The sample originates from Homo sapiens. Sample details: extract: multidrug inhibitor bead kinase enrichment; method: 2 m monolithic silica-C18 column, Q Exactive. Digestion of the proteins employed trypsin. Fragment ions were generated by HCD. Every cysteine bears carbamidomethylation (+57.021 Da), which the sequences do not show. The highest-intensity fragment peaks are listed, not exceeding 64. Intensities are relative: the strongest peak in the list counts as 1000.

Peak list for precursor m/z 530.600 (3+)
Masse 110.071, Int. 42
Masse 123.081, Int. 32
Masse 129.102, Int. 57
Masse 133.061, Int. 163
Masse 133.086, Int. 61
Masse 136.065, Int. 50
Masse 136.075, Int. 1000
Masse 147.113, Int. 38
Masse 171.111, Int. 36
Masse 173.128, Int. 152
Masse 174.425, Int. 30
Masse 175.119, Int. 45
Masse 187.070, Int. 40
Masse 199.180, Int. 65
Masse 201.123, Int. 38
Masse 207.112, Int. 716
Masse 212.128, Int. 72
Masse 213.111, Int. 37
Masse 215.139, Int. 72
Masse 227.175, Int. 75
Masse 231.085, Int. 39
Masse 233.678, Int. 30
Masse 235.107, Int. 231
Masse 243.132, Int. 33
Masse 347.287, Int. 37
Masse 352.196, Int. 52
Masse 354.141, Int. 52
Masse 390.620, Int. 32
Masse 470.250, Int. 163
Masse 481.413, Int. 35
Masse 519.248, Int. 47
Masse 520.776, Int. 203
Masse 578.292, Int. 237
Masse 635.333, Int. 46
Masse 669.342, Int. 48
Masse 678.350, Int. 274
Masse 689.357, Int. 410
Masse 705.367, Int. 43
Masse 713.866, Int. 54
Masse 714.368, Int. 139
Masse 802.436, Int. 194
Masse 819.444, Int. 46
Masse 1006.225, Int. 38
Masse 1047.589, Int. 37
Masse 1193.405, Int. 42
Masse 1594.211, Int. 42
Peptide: YASIN(+0.98)THLGIEQSR
ID confidence: confident, 99%
Mods: deamidation on N5
Calculated mass: 1588.7845 Da
Intensity explained: 76%
Bonds covered: 9 of 13
Precursor neutral mass: 1588.778 Da
Order not shown by the fragments: S3-I4, G9-I10, E11-S13
Ion assignments: 175.119 [y1], 519.248 [y4], 689.357 [y6], 802.436 [y7], 470.250 [y8²⁺], 520.776 [y9²⁺], 578.292 [y10²⁺], 678.350 [y12²⁺], 713.866 [y13²⁺], 235.107 [b2], 669.342 [y12-H2O²⁺], 705.367 [y13-NH3²⁺], 207.112 [a2], 171.111 [internal-LG], 173.128 [internal-SI-CO], 201.123 [internal-SI], 215.139 [internal-IE-CO], 243.132 [internal-IE], 352.196 [internal-THL], 354.141 [internal-N(+0.98)TH], 110.071 [H immonium], 136.075 [Y immonium]